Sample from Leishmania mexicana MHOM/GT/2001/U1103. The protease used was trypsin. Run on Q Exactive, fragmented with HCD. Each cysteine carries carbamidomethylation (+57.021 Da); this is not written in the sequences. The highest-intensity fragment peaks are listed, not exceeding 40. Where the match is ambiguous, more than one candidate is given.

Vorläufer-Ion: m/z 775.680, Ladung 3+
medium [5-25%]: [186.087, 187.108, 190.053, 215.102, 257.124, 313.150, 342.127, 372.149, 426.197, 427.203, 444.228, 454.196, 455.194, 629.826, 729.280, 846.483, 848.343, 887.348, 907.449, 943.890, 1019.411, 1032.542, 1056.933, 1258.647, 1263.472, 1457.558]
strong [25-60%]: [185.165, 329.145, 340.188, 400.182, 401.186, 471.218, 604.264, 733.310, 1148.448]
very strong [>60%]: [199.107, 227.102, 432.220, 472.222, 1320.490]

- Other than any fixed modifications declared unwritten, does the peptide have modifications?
  The answer is no.

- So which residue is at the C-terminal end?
  That is arginine (R).

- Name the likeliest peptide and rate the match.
  IVPELAGSTHGDEGNDEGDGAER
Estimated confidence: confident, 99%
Close rivals: none in contention

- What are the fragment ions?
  {"185.165": "a(2)", "340.188": "int. PEL", "432.220": "y(4)", "604.264": "y(6)", "729.280": "y(14)^2", "733.310": "y(7)", "848.343": "y(8)", "887.348": "y(18)^2", "943.890": "y(19)^2", "1019.411": "y(10)", "1056.933": "y(21)^2", "1148.448": "y(11)", "1263.472": "y(12)", "1320.490": "y(13)", "1457.558": "y(14)"}

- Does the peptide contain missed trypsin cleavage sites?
  None were missed.